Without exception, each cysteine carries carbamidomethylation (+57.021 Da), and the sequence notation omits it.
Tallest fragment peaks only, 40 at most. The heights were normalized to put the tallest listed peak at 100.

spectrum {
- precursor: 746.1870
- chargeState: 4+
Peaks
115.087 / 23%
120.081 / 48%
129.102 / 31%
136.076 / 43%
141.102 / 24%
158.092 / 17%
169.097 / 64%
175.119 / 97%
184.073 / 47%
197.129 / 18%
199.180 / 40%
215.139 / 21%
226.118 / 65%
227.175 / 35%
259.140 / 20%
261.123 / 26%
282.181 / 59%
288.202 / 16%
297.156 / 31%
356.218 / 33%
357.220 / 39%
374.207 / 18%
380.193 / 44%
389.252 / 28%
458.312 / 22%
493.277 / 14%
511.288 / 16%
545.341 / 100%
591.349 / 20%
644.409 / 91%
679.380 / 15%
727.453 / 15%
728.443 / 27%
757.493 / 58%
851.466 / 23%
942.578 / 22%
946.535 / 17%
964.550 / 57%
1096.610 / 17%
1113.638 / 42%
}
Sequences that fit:
- KTLFTPYLPQATLPALLGNGQLVSGILR (confidence 0.90)
Calculated mass: 2980.7114 Da
Precursor error: +2.5 ppm
Matched intensity: 77%
Cleavages seen: 11 of 27
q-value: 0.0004
Precursor neutral mass: 2980.719 Da
Assignments: 120.081: imm. F, 136.076: imm. Y, 141.102: PA-CO internal, 158.092: y1-NH3, 169.097: PA internal, 175.119: y1, 197.129: TL-H2O internal, 199.180: LL-CO internal, 215.139: TL internal, 226.118: PQ internal, 227.175: LL internal, 261.123: PY internal, 282.181: LPA internal, 288.202: y2, 297.156: PQA internal, 374.207: PYL internal, 458.312: y4, 511.288: PQATL internal, 545.341: y5, 591.349: b5, 644.409: y6, 757.493: y7, 851.466: b7, 942.578: y9, 946.535: b8-H2O, 964.550: b8, 1096.610: y11-NH3, 1113.638: y11

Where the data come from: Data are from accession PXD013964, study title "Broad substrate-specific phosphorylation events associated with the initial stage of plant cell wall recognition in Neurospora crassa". Organism: Neurospora crassa. Conditions of this sample: strain: FGSC 2489; genotype: wild type; medium: Vogel's salts, pre-grown on 2% sucrose; treatment: glucomannodextrins; dose: 2 mM; time: 2 minute. For digestion, trypsin was used. Mass spectrometer: Q Exactive.